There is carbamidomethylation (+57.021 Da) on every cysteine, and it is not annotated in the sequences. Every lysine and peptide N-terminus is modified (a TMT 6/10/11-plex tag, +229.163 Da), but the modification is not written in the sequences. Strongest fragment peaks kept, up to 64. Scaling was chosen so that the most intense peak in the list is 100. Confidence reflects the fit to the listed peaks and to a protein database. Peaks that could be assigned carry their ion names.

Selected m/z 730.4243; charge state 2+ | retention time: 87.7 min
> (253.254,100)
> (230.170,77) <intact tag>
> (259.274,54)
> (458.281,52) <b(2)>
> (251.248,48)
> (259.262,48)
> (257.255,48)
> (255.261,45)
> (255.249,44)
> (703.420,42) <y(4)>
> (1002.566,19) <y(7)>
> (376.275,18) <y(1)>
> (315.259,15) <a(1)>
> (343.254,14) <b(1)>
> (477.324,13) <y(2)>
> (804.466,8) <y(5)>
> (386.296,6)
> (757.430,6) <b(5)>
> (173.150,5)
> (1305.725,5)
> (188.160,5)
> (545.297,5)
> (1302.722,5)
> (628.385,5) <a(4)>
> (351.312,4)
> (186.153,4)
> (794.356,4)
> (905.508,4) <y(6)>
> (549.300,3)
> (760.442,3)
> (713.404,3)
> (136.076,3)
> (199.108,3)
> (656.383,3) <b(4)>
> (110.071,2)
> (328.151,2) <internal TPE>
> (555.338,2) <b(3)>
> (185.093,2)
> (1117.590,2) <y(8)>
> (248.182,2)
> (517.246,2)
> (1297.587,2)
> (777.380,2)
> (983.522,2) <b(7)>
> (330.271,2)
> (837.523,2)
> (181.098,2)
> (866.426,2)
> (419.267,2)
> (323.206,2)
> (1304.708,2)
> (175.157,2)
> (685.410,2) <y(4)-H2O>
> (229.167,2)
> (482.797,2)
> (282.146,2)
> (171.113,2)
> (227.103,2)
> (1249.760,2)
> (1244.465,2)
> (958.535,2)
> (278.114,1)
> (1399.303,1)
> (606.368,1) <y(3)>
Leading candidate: LDPTTPETK
Posterior probability: 0.99
Formula: C59[13C]8H112N12[15N]2O21
Monoisotopic mass: 1458.8336 Da
Explained intensity: 37%
Cleavages seen: 8 of 8
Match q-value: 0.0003
Protein match: Elongation factor 1-gamma (MGAL_10B038562, A0A8B6FH66)
Position in protein: 389-397
Order taken from the database: none

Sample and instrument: The material is from Mytilus galloprovincialis. Recorded for this sample: material: oocytes; multiplexed conditions: seawater control, DMSO 1.5 M, ethylene glycol 1.5 M, each cryoprotectant with flash freezing or monitored slow freezing; fraction: 4. The proteins had been digested by trypsin. The instrument used was LTQ Orbitrap Elite.